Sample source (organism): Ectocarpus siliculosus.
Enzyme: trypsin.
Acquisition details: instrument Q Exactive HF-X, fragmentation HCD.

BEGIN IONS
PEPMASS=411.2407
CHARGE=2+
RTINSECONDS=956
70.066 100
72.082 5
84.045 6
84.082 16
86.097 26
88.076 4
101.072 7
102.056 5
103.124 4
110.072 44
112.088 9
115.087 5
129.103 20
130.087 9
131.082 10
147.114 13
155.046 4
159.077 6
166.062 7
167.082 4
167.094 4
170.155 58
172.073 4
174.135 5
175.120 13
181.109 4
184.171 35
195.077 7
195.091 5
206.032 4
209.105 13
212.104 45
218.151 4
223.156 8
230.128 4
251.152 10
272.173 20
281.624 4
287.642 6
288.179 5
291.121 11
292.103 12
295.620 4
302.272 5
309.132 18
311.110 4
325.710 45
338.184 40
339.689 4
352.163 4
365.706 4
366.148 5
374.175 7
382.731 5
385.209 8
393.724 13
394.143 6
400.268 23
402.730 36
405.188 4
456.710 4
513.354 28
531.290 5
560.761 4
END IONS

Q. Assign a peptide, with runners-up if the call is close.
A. GNHLKPR
Confidence in the match: 85%
Next best: NGHLPKR 15%
Different peptides fit this precursor.

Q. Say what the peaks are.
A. 175.120 = y1, 272.173 = y2, 400.268 = y3, 513.354 = y4, 325.710 = y5++, 382.731 = y6++, 172.073 = b2, 309.132 = b3, 155.046 = b2-NH3, 291.121 = b3-H2O, 292.103 = b3-NH3, 405.188 = b4-NH3, 402.730 = prec-NH3++, 223.156 = int. HL-CO, 251.152 = int. HL, 70.066 = P immonium, 84.082 = K-NH3 immonium, 86.097 = L/I immonium, 110.072 = H immonium, 112.088 = R-NH3 immonium

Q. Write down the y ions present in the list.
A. y1, y2, y3, y4, y5 and y6.